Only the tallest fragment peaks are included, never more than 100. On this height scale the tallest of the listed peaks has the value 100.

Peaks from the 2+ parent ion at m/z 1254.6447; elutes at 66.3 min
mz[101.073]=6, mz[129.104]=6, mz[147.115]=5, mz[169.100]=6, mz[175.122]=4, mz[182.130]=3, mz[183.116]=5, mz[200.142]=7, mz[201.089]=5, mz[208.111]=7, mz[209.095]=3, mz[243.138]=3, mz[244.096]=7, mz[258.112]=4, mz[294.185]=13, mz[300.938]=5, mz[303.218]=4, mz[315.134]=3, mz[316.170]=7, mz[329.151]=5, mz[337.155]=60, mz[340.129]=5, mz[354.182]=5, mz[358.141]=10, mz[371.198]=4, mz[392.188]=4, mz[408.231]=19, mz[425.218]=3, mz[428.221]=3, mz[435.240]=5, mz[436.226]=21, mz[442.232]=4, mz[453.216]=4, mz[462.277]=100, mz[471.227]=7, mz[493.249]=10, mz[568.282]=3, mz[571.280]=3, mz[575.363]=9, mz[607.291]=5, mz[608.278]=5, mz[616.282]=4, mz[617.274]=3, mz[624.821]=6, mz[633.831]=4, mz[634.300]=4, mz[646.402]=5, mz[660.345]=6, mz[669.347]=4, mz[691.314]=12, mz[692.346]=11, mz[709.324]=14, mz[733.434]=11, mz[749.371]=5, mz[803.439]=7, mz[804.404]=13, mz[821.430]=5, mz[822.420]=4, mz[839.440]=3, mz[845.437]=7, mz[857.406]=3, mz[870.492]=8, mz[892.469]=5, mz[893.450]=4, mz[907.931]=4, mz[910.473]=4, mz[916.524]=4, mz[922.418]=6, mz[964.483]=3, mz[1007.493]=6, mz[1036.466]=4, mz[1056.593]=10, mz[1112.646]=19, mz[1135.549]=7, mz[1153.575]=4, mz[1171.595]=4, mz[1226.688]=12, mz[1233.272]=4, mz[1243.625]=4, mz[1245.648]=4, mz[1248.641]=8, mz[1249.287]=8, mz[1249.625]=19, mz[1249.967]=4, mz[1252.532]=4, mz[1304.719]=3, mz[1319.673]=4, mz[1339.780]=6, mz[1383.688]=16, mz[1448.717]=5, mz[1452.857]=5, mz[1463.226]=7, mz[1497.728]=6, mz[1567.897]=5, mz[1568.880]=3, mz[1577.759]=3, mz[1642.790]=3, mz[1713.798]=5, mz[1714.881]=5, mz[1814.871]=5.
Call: ENNLYC[Carbamidomethyl]FDLLNPVIEEIEKR
Match probability: 90%
Alternatives: n/a
Mods: carbamidomethylation on C6
Chemical formula: C111H174N28O36S
Explained intensity: 15%
Bond coverage: 13 of 19
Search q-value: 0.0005
Assignments: 175.122 is y1; 244.096 is b2; 303.218 is y2; 340.129 is b3-H2O; 358.141 is b3; 453.216 is b4-H2O; 471.227 is b4; 616.282 is b5-H2O; 617.274 is b5-NH3; 634.300 is b5; 803.439 is y6; 916.524 is y7; 1112.646 is y9; 1226.688 is y10; 1245.648 is precursor-H2O++; 1339.780 is y11; 1452.857 is y12; 1567.897 is y13

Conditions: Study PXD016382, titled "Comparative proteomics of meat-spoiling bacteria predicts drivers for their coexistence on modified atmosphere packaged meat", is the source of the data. Conditions of this sample: material: bacterial cells; medium: meat simulation medium; time: exponential growth phase. Proteolytic enzyme: trypsin. The fragmentation method was HCD, and the measurements were made on Q Exactive HF-X.